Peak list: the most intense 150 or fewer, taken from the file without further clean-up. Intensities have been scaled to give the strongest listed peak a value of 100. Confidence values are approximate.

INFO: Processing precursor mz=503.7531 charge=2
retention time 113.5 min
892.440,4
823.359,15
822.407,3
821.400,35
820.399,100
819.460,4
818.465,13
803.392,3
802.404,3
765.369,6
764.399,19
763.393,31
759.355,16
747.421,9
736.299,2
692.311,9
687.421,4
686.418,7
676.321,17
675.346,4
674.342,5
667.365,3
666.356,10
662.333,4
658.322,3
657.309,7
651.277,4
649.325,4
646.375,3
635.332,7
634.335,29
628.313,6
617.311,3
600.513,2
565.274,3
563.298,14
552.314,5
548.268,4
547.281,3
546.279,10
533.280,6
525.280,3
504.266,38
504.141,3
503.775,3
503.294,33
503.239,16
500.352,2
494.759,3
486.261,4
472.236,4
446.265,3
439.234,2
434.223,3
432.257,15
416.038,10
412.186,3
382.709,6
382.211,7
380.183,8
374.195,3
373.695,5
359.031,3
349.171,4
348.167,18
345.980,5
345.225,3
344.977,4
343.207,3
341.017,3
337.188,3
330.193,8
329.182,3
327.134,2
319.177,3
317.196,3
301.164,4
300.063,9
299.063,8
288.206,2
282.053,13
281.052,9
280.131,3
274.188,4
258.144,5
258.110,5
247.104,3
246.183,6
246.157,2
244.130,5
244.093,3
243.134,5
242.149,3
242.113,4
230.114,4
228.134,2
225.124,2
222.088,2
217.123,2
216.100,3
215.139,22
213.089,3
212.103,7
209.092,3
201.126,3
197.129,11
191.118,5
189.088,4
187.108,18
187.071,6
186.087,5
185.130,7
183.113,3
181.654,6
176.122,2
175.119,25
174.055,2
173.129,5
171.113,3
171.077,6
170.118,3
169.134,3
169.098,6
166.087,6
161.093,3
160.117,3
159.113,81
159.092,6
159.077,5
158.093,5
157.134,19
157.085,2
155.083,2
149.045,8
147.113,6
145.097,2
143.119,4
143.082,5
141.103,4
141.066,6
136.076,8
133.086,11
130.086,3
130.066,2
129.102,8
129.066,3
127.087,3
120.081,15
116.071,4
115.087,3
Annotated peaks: 158.093 (y1-NH3); 159.113 (a2); 160.117 (a2 M+1); 169.098 (b2-H2O); 175.119 (y1); 176.122 (y1 M+1); 187.108 (b2); 244.130 (b3); 258.110 (GEA internal); 258.144 (SLG internal); 345.225 (y3); 432.257 (y4); 563.298 (y5); 617.311 (y6-NH3); 634.335 (y6); 820.399 (y8); 821.400 (y8 M+1); 822.407 (y8 M+2)
Interpretation: SVGEAMSLGR
Assignment confidence: 99%
Modified residues: none; Formula: C40H71N13O15S; Calculated monoisotopic mass: 1005.4913 Da; Intensity explained: 30%; Bonds covered: 7 of 9; Measured neutral mass: 1005.492 Da; Stretches of unproven order: S1-V2, L8-G9

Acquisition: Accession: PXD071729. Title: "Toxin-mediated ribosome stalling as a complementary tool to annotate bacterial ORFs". This one is from Mycobacterium tuberculosis H37Rv. The protease here was trypsin. The spectra were recorded on Orbitrap Eclipse.